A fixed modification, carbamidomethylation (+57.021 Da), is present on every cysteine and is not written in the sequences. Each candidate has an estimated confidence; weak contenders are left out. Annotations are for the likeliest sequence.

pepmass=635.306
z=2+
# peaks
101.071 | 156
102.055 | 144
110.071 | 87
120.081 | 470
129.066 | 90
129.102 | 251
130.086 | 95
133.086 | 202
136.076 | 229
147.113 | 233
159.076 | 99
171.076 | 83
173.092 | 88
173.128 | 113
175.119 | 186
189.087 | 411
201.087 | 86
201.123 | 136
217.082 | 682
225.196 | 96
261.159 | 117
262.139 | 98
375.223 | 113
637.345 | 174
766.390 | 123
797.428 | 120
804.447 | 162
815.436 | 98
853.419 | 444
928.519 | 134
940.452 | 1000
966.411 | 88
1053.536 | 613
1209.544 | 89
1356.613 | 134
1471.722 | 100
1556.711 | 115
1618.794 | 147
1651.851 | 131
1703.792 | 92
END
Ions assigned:
ion	m/z
y(1)	175.119
y(4)	637.345
y(5)	766.390
y(6)	853.419
y(7)	940.452
y(8)	1053.536
b(2)	217.082
a(2)	189.087
int. LS-CO	173.128
int. LS	201.123
Imm-E	102.055
Imm-Y	136.076
Candidate sequences:
1. SELSSEYWLR - secure, 99%
Mods: none
Elemental formula: C57H84N14O19
Calculated monoisotopic mass: 1268.6037 Da
Cleavages seen: 6 of 9
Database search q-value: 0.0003
Measured neutral mass: 1268.597 Da

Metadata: The biological source of the sample is Nicotiana benthamiana. Recorded for this sample: material: leaf nuclear fractions and isolated Cajal bodies; extract: fluorescence-activated sorted nuclei and particles, crosslink reversed; method: label-free, Orbitrap Exploris 480, top20 HCD; pooled peak list. Enzyme: trypsin. The software merged each recognised isotope cluster into one peak at charge 1.